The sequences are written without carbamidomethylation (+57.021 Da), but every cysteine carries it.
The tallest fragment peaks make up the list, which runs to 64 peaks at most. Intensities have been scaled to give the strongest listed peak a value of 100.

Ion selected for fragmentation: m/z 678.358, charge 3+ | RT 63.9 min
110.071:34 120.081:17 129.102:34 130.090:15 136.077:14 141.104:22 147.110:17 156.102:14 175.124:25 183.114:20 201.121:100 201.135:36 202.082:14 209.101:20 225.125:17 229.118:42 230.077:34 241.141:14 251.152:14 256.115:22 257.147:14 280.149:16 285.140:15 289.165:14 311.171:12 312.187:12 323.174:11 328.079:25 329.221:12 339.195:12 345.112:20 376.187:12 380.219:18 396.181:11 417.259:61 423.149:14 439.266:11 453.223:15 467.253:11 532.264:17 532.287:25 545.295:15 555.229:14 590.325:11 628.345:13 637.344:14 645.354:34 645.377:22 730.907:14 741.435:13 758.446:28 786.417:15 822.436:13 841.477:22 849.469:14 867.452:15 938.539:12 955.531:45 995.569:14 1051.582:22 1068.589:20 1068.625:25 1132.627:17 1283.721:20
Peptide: DLDNDLSKLNM[Oxidation]LLDKNR
Probability correct: 0.90
Modified residues: oxidation on M11; Elemental formula: C84H145N25O31S; Calculated monoisotopic mass: 2032.0259 Da; Matched intensity: 33%; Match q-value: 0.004; Protein match: Coiled-coil domain-containing protein 40 (Ccdc40, Q8BI79); Residues: 885-901; Organism: Mus musculus; Residues whose order the peaks leave open: D1-L2, D3-D5, L6-K8, L9-M11, N16-R17
Fragment ions:
201.121,a2+
417.259,y3+
955.531,y8-CH4SO+
229.118,b2+
758.446,y6+
532.287,y4+
1068.625,y9-CH4SO+
645.377,y5+
1132.627,y9+
289.165,y2+
730.907,y12++
628.345,y5-NH3+
741.435,y6-NH3+
329.221,int(LSK)

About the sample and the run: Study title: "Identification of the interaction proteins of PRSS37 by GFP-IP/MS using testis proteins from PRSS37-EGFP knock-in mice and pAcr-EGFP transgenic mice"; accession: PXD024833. Organism of origin: Mus musculus. The proteins had been digested by trypsin. The peptides were measured on TripleTOF 5600.